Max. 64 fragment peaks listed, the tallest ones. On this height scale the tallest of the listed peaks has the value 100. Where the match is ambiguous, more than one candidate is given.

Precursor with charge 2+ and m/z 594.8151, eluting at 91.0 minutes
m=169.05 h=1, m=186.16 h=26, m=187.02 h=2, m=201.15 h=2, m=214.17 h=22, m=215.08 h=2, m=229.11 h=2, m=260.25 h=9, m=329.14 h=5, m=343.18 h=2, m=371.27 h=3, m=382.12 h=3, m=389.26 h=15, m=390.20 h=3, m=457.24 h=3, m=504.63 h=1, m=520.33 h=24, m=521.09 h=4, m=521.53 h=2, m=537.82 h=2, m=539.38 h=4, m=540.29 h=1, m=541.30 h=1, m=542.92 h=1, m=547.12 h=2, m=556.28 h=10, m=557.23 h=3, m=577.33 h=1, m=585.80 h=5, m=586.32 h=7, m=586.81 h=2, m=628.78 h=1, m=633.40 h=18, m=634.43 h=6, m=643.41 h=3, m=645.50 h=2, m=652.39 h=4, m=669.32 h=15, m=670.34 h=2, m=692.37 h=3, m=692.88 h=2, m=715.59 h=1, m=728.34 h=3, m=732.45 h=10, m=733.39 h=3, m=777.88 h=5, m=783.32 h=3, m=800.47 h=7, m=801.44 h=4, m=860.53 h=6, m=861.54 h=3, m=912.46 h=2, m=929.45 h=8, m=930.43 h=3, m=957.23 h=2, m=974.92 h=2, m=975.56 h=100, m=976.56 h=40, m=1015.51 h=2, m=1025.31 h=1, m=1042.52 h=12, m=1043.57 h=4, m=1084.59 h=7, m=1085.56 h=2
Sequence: NVDQVLMELK, 0.99
PTMs: none | Elemental formula: C51H89N13O17S | Precursor error: -5.3 ppm | Backbone bonds with an ion: 8 of 9 | Organism: Prymnesium parvum | Stretches of unproven order: N1-V2
Identified fragments:
186.16,a2
214.17,b2
260.25,y2
329.14,b3
371.27,y3-H2O
389.26,y3
390.20,y3 isotope
457.24,b4
520.33,y4
539.38,b5-NH3
540.29,b5-NH3 isotope
556.28,b5
557.23,b5 isotope
585.80,precursor-H2O²⁺
633.40,y5
634.43,y5 isotope
652.39,b6-NH3
669.32,b6
670.34,b6 isotope
732.45,y6
733.39,y6 isotope
783.32,b7-NH3
800.47,b7
801.44,b7 isotope
860.53,y7
861.54,y7 isotope
929.45,b8
930.43,b8 isotope
975.56,y8
976.56,y8 isotope
1042.52,b9
1043.57,b9 isotope

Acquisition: The sample was obtained from Prymnesium parvum. Recorded for this sample: strain: 12B1; material: lyophilized cell pellet; extract: tryptic peptides (urea/SDS lysate). Cleaved with trypsin. Setup: Orbitrap Fusion, CID. Fragment m/z values are accurate only to about 0.5.